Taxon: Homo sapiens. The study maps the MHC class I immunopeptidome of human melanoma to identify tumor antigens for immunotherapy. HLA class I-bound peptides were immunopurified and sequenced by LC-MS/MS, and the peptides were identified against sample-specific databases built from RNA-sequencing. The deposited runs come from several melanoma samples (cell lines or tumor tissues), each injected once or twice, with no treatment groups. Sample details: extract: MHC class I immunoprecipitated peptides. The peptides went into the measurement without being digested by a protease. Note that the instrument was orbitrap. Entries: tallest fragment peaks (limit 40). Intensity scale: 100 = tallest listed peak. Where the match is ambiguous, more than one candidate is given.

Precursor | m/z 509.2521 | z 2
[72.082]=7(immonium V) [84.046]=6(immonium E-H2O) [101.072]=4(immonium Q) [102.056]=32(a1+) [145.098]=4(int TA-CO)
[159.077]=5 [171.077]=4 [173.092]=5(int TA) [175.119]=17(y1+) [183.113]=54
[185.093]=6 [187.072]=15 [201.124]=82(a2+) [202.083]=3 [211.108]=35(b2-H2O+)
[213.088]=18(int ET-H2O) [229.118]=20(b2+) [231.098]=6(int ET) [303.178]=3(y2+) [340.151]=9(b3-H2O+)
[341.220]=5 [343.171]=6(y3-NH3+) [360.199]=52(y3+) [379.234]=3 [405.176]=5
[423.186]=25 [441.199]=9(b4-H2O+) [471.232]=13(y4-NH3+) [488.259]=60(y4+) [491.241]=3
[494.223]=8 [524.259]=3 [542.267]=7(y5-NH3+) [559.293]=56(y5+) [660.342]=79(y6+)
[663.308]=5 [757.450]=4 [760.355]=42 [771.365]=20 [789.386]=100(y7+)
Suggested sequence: EVETAQGQR (confidence 99%)
PTMs: none | Chemical formula: C40H68N14O17 | Monoisotopic mass: 1016.4887 Da | Mass error: +0.9 ppm | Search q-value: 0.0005 | Protein's organism: Homo sapiens | Neutral mass: 1016.490 Da | Stretches of unproven order: E1-V2